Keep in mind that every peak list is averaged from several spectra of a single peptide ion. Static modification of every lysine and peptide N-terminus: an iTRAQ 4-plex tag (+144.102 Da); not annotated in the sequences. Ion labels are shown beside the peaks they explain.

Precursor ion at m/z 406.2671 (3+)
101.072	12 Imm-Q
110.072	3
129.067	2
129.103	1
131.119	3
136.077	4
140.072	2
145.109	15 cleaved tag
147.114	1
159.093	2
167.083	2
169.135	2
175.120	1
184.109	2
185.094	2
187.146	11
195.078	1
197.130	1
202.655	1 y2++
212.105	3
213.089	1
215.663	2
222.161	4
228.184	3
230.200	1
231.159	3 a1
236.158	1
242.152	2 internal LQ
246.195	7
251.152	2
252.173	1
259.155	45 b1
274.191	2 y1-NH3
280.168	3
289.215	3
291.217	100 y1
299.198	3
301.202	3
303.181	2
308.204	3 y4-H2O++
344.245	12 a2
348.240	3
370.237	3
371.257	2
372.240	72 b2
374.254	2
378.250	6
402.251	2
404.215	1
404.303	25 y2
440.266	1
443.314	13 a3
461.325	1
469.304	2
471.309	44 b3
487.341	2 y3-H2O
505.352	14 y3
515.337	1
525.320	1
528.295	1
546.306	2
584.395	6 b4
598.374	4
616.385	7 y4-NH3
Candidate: NLVLQTIK [very strong, 99%]
Modified residues: only the fixed ones; Chemical formula: C50[13C]6H101N13[15N]2O14; Calculated monoisotopic mass: 1215.7794 Da; Intensity explained: 77%; Order not shown by the fragments: none

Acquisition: The origin of the sample is Plasmodium falciparum. Peptides were fragmented with HCD.